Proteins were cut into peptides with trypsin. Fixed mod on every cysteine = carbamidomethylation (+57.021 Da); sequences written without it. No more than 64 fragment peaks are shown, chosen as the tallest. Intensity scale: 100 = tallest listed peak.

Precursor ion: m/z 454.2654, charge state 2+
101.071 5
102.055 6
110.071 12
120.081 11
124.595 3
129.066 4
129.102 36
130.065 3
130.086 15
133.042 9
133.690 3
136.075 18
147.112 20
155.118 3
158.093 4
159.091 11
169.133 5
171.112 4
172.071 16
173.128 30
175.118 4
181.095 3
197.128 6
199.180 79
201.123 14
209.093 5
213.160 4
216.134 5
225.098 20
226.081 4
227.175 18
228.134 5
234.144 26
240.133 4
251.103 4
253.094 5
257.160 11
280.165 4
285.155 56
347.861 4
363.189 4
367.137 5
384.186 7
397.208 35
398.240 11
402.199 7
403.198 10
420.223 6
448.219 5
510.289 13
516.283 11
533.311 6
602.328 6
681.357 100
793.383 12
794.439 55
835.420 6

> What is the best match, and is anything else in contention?
ILGNLYSK
Match confidence: 0.99
Next best: nothing close

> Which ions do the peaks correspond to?
y1-18: 129.102
y1-17: 130.086
imm(Y): 136.075
y1: 147.112
int(LG): 171.112
int(GN): 172.071
a2: 199.180
y2-18: 216.134
b2: 227.175
int(NL): 228.134
y2: 234.144
int(YS): 251.103
int(LGN): 285.155
y3: 397.208
b4: 398.240
int(GNLY): 448.219
y4: 510.289
y6: 681.357
y7: 794.439

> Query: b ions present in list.
b2 and b4.

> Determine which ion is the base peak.
Ion y6 is the peak at m/z 681.357: the last 6 residues (GNLYSK), charge 1+.